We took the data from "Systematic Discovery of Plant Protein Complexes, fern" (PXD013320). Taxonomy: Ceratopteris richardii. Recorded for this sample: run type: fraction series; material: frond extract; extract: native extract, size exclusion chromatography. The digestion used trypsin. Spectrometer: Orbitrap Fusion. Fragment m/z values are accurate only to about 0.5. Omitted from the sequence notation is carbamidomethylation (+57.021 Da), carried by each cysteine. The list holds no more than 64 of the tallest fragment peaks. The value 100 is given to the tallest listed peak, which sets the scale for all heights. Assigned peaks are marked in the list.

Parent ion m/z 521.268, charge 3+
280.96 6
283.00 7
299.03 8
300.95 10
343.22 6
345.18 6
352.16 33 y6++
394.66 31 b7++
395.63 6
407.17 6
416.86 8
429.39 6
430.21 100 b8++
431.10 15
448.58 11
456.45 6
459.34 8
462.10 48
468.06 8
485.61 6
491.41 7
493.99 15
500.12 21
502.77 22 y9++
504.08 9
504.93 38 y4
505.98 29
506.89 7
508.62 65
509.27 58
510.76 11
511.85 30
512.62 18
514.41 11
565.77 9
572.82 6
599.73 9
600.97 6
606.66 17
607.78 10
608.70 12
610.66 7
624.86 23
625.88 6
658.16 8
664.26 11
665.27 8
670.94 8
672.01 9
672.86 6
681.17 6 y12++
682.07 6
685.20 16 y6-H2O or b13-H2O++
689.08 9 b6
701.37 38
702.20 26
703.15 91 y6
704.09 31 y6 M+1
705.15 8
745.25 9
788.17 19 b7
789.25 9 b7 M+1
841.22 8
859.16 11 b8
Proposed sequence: ISM[Oxidation]PIMVAPTAMQR, likely, 70% / ISMPIM[Oxidation]VAPTAMQR, unlikely, 30%
The peaks do not settle the modification site.
Neutral mass: 1560.782 Da